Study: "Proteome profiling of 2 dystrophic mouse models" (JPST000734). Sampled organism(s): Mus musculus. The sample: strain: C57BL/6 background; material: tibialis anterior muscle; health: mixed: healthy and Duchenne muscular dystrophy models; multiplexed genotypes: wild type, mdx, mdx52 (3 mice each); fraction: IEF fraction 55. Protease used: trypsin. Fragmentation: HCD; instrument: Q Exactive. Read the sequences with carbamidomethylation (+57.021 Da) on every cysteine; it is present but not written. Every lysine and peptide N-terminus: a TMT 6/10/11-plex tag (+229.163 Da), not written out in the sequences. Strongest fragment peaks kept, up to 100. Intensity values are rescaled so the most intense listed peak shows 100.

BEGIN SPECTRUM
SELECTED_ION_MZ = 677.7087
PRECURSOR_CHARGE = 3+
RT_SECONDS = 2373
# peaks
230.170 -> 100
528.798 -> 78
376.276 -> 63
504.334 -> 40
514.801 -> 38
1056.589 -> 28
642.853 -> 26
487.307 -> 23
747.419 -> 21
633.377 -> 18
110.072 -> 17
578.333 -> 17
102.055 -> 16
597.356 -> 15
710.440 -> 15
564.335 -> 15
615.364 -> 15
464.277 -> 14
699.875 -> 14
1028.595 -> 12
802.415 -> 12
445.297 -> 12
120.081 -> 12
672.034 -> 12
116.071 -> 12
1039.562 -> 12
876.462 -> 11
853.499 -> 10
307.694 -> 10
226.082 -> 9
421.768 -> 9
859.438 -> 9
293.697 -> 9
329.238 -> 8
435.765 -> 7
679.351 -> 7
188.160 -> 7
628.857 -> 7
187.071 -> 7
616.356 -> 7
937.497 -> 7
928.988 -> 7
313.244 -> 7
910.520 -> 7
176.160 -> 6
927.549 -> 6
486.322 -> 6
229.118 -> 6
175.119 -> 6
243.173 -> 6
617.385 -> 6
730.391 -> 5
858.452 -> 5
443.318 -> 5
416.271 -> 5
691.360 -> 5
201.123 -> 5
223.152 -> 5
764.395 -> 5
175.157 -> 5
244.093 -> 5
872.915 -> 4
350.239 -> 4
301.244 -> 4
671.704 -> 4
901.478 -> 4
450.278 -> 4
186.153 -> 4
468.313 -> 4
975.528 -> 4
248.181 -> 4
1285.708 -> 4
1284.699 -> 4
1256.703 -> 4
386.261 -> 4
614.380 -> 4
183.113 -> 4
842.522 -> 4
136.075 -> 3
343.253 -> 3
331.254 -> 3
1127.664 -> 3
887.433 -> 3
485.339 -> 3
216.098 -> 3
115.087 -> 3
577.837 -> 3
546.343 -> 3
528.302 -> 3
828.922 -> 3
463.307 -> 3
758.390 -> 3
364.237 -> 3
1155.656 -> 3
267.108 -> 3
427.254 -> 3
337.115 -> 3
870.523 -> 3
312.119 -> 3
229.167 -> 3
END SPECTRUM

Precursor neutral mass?
2030.104 Da, where the mass equals 3 times (m/z − 1.00728).

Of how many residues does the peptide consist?
Its length is 13 residues.

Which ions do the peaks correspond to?
230.170: cleaved tag
528.798: b(7)^2
376.276: y(1)
504.334: y(2)
1056.589: b(7)
642.853: b(9)^2
487.307: y(2)-NH3
747.419: y(4)
633.377: y(3)
578.333: b(8)^2
102.055: imm E
597.356: b(3)-NH3
710.440: b(4)-NH3
615.364: y(3)-H2O
464.277: b(6)^2
699.875: b(10)^2
1028.595: a(7)
672.034: precursor-NH3^3
1039.562: b(7)-NH3
876.462: y(5)
853.499: b(5)-NH3
307.694: b(3)^2
226.082: internal-EN-H2O
859.438: y(5)-NH3
329.238: b(1)
435.765: b(5)^2
187.071: internal-GE
616.356: y(3)-NH3
910.520: b(6)-NH3
927.549: b(6)
486.322: y(2)-H2O
229.118: internal-EV
243.173: b(2)^2
730.391: y(4)-NH3
858.452: y(5)-H2O
691.360: b(10)-NH3^2
201.123: internal-EV-CO
764.395: b(11)^2
244.093: internal-EN
301.244: a(1)
671.704: precursor-H2O^3
468.313: b(2)-NH3
975.528: y(6)
1285.708: b(9)+i
1284.699: b(9)
1256.703: a(9)
614.380: b(3)
1127.664: a(8)
485.339: b(2)
216.098: internal-EN-CO
364.237: b(4)^2
1155.656: b(8)
427.254: b(5)-NH3^2
870.523: b(5)

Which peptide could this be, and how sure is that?
VRELE(me)GEVENEQK
How sure: probable, 90%

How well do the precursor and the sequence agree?
The computed m/z is 677.7089; the error is therefore -0.3 ppm.

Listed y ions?
y1, y2, y3, y4, y5 and y6.

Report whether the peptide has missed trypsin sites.
Yes: after R2 (1 in all).

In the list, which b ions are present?
b1, b2, b3, b4, b5, b6, b7, b8, b9, b10 and b11.